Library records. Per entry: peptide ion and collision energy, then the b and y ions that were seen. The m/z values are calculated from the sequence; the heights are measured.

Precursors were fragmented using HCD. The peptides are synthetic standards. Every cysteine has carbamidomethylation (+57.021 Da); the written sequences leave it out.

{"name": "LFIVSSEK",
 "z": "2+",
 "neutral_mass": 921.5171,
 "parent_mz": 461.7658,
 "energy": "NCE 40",
 "peaks": [[147.1128, 570, "y1"], [261.1598, 666, "b2"], [276.1554, 236, "y2"], [363.1874, 453, "y3"], [405.2238, 33, "y7++"], [450.2195, 1000, "y4"], [549.2878, 641, "y5"], [662.3719, 570, "y6"], [809.4404, 151, "y7"]]}

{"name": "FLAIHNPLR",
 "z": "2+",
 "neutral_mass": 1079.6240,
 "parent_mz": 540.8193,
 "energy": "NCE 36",
 "peaks": [[175.1190, 238, "y1"], [261.1598, 714, "b2"], [288.2030, 23, "y2"], [318.6824, 495, "y5++"], [332.1969, 349, "b3"], [375.2245, 134, "y6++"], [385.2558, 362, "y3"], [410.7430, 167, "y7++"], [467.2851, 114, "y8++"], [499.2987, 530, "y4"], [582.3398, 24, "b5"], [636.3576, 950, "y5"], [696.3828, 15, "b6"], [749.4417, 373, "y6"], [820.4788, 1000, "y7"], [933.5629, 78, "y8"]]}

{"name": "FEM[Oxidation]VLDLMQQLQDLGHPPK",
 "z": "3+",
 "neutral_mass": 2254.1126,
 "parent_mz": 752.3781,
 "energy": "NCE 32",
 "peaks": [[244.1656, 127, "y2"], [277.1183, 280, "b2"], [341.2183, 1000, "y3"], [424.1537, 242, "b3"], [523.2221, 89, "b4"], [535.2987, 101, "y5"], [648.3828, 72, "y6"], [696.3586, 98, "y12++"], [751.3331, 108, "b6"], [752.9007, 121, "y13++"], [763.4097, 169, "y7"], [810.4141, 122, "y14++"], [866.9562, 104, "y15++"], [891.4683, 206, "y8"], [916.4904, 113, "y16++"], [990.0081, 80, "y17++"], [1004.5524, 230, "y9"], [1132.6110, 126, "y10"]]}

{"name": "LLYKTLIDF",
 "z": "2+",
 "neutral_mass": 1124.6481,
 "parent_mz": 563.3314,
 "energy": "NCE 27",
 "peaks": [[166.0863, 532, "y1"], [227.1754, 417, "b2"], [281.1132, 653, "y2"], [366.7364, 6, "b6++"], [390.2387, 33, "b3"], [394.1973, 33, "y3"], [450.2473, 11, "y7++"], [480.7919, 28, "b8++"], [506.7893, 12, "y8++"], [507.2813, 23, "y4"], [518.3337, 39, "b4"], [608.3290, 36, "y5"], [619.3813, 270, "b5"], [732.4655, 281, "b6"], [736.4240, 128, "y6"], [845.5495, 367, "b7"], [899.4873, 1000, "y7"], [960.5764, 331, "b8"], [1012.5714, 145, "y8"]]}

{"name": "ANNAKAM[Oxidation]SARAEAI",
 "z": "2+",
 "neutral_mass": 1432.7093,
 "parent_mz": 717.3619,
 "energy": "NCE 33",
 "peaks": [[132.1019, 62, "y1"], [186.0873, 478, "b2"], [203.1390, 85, "y2"], [300.1302, 667, "b3"], [371.1674, 488, "b4"], [499.2623, 99, "b5"], [532.2819, 195, "y10++"], [567.8004, 201, "y11++"], [570.2994, 223, "b6"], [616.2960, 404, "b12++"], [624.8219, 263, "y12++"], [630.3569, 136, "y6"], [651.8146, 321, "b13++"], [681.8433, 121, "y13++"], [804.3669, 93, "b8"], [864.4244, 300, "y8"], [935.4615, 1000, "y9"], [1063.5564, 519, "y10"], [1134.5936, 145, "y11"]]}